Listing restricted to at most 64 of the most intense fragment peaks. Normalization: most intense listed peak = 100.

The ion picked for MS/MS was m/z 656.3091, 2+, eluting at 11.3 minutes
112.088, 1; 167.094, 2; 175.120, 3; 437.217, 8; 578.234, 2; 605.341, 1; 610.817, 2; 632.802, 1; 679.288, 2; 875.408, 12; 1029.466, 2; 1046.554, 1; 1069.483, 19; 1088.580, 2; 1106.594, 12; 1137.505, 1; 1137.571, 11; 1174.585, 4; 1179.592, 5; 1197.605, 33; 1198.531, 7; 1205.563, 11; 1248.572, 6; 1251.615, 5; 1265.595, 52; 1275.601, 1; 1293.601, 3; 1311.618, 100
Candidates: {"LEH(cam)PVTGC(cam)GER": "85%"}
Molecular formula: C53H86N18O19S; Calculated mass: 1310.6037 Da; Share of listed intensity explained: 50%; Backbone bonds with an ion: 6 of 10; Observed mass: 1310.604 Da; Stretches of unproven order: P4-V5, G7-E10
Assigned peaks: 112.09 is immonium R-NH3; 175.12 is y1; 437.22 is b3; 578.23 is y5; 679.29 is y6; 875.41 is y8; 1069.48 is y9; 1137.51 is b10; 1198.53 is y10; 1311.62 is precursor

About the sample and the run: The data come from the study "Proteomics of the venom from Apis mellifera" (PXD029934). Sample source (organism): Apis mellifera. Proteo-transcriptomic and comparative genomic study of the origin of bee venom genes across hymenopteran genomes. This dataset holds a single shotgun proteomics run of crude honeybee venom used to validate transcriptome-predicted venom proteins. Sample details: material: crude venom. Cleavage enzyme: trypsin. The spectra were recorded on Q Exactive HF-X.